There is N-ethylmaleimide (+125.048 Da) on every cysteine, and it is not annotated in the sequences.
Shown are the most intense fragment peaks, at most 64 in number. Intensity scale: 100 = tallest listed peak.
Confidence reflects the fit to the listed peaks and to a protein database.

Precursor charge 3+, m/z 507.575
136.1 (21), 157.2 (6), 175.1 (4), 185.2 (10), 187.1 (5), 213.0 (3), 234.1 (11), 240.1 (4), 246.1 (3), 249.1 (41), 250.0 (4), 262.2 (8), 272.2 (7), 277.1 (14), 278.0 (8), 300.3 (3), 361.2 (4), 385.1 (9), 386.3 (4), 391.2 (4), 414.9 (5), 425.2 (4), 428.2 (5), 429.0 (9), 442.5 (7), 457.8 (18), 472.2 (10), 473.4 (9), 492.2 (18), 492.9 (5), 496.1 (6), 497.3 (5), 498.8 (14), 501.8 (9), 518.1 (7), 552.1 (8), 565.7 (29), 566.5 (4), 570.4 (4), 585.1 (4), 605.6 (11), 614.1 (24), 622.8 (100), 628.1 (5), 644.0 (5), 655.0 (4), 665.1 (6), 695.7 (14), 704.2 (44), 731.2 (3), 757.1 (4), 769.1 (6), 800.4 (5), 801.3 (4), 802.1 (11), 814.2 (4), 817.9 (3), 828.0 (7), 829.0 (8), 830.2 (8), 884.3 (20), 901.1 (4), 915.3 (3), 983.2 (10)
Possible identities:
* LYNFVDNHDVER	99%
Explained intensity: 53% | Backbone bonds with an ion: 7 of 11 | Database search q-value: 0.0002 | Neutral mass: 1519.703 Da
Peak labels:
y1+: 175.1
y4+: 518.1
y7+: 884.3
y8+: 983.2
y8++: 492.2
y9++: 565.7
y10++: 622.8
y11++: 704.2
b2+: 277.1
b3+: 391.2
a2+: 249.1
y6++ or y3-H2O+: 385.1
y10-H2O++ or y10-NH3++: 614.1
precursor-H2O+++: 501.8
immonium Y: 136.1

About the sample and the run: Proteolysis: trypsin. The measurements used Orbitrap Fusion Lumos as the mass spectrometer and HCD for fragmentation. Expect fragment mass errors of up to 0.5 m/z.